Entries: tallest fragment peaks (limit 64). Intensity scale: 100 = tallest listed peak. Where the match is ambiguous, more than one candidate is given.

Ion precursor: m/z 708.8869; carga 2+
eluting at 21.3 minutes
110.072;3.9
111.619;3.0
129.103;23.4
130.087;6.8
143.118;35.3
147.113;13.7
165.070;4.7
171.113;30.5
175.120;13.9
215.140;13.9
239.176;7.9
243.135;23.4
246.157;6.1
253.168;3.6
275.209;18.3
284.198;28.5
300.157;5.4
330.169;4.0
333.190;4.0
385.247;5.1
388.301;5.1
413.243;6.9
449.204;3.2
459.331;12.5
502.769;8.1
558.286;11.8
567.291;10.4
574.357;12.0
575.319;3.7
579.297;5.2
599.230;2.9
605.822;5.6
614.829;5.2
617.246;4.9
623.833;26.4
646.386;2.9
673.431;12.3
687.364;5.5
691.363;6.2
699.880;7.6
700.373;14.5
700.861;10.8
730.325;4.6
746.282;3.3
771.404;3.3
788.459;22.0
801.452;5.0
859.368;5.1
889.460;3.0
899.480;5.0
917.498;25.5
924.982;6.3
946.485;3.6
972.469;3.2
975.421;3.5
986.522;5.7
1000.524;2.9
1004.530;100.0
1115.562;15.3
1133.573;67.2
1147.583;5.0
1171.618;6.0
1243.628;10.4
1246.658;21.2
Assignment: GLLESEDVDAIKK [99%]
Mods: none | Monoisotopic mass: 1415.7508 Da | Intensity explained: 78% | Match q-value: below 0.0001 | Species: Nitratidesulfovibrio vulgaris | Measured neutral mass: 1415.759 Da | Stretches of unproven order: G1-L2, A10-I11
Identified fragments:
129.10  y1-H2O
130.09  y1-NH3
143.12  a2
147.11  y1
171.11  b2
215.14  int LE-CO
243.14  int LE
275.21  y2
284.20  b3
300.16  int DAI
330.17  int LES
385.25  a4
413.24  b4
459.33  y4
502.77  y9^2
558.29  y10-H2O^2
567.29  y10^2
574.36  y5
614.83  y11-H2O^2
623.83  y11^2
673.43  y6
699.88  parent-H2O^2
700.37  parent-NH3^2
788.46  y7
899.48  y8-H2O
917.50  y8
986.52  y9-H2O
1004.53  y9
1115.56  y10-H2O
1133.57  y10
1246.66  y11

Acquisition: The study covers Nitratidesulfovibrio vulgaris str. Hildenborough and Methanococcus maripaludis S2. The proteins had been digested by trypsin. Measured on Orbitrap Exploris 480 (HCD).